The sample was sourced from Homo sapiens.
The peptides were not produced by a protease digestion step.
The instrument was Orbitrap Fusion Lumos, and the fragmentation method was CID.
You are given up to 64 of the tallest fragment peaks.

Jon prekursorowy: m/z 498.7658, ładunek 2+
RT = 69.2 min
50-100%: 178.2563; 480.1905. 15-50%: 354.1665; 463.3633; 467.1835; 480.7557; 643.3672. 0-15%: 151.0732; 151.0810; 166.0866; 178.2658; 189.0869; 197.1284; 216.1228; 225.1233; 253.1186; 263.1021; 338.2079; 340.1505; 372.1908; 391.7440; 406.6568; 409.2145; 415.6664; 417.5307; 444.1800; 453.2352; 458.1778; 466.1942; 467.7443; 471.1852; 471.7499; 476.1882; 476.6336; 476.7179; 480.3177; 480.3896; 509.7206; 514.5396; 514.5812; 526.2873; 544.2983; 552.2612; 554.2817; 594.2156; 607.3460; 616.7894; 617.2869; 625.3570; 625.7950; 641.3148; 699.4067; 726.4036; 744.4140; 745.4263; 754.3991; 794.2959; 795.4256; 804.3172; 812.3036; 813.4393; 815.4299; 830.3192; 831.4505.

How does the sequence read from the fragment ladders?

A precursor at m/z 498.7658 with charge 2+ means a neutral mass of 995.517 Da.

The y-ion series, read from the C-terminus, with a start of 19.018 (water plus a proton):
y1 166.0866: +147.0688 = F
y2 253.1186: +87.0320 = S
y3 354.1665: +101.0479 = T
y4 453.2352: +99.0687 = V
y5 554.2817: +101.0465 = T
y6 641.3148: +87.0331 = S
y7 754.3991: +113.0843 = L/I
From the final y ion to the whole peptide (MH+): 242.13 = a mass that would fit E + L/I, or K + N

b series, N-terminal residue first, counted from a proton (1.007):
b(n) 544.2983: +543.2910 = a gap, not read here
b(n) 643.3672: +99.0689 = V
b(n) 744.4140: +101.0468 = T
b(n) 831.4505: +87.0365 = S
Gap between the last b ion and the whole peptide (MH+, less water): 147.06 = F

Sequence with mass gaps: {242.13}LSTVTSF. L is written for L/I.

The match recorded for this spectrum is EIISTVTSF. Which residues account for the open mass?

242.13 Da is EI, whose residues add up to 242.127.
Peptide mass: 995.518 Da (calculated).

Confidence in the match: 99%
Fragment ions: y3 at 354.1665 | b6 at 643.3672 | y1 at 166.0866 | b8 at 831.4505 | y2 at 253.1186 | b7 at 744.4140 | b6-H2O at 625.3570 | y6 at 641.3148 | y4 at 453.2352 | b8-H2O at 813.4393 | b3-H2O at 338.2079 | b5 at 544.2983 | b7-H2O at 726.4036 | b5-H2O at 526.2873 | y5 at 554.2817 | b2-H2O at 225.1233 | y7 at 754.3991